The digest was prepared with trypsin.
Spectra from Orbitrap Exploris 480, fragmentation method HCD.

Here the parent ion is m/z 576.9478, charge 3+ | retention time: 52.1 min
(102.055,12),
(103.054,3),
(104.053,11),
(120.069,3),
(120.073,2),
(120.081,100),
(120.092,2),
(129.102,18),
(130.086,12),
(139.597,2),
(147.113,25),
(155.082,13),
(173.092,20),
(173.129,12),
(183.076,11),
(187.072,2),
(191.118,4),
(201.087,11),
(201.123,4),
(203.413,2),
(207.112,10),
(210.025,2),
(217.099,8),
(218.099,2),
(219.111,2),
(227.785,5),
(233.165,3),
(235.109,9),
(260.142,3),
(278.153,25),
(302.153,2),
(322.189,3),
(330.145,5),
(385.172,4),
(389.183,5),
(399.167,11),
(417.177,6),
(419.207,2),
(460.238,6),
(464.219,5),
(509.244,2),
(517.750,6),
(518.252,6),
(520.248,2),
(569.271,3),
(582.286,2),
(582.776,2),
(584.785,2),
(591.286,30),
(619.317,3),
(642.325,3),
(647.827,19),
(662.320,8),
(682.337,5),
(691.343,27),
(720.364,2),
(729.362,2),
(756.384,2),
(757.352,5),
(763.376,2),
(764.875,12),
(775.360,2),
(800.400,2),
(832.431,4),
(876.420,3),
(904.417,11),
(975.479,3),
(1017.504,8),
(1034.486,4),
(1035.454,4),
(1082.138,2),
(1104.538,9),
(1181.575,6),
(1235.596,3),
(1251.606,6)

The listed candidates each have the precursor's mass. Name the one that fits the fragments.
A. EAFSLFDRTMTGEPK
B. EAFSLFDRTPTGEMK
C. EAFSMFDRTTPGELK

EAFSLFDRTPTGEMK, listed as B. Matched b and y ions by option: 13 for A, 15 for B and 6 for C.

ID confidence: firm, 99%
Fragment annotation: a1 (102.055) | Imm-M (104.053) | Imm-F (120.081) | y1-H2O (129.102) | y1-NH3 (130.086) | y1 (147.113) | a2 (173.092) | SL-CO internal (173.129) | b2-H2O (183.076) | GE internal (187.072) | AF-CO internal (191.118) | b2 (201.087) | SL internal (201.123) | FS-CO internal (207.112) | FS-H2O internal (217.099) | AF internal (219.111) | FS internal (235.109) | y2-H2O (260.142) | y2 (278.153) | b3-H2O (330.145) | PTGE internal (385.172) | y3-H2O (389.183) | b4-H2O (417.177) | FDR internal (419.207) | y8^2 (460.238) | y4 (464.219) | y9-NH3^2 (509.244) | y9^2 (517.750) | y9^2 iso1 (518.252) | y10-H2O^2 (582.286) | y10-NH3^2 (582.776) | y10^2 (591.286) | y11^2 (647.827) | y6 (662.320) | y12-H2O^2 (682.337) | y12^2 (691.343) | y7 (763.376) | y13^2 (764.875) | y14^2 (800.400) | y9 (1034.486) | y10 (1181.575)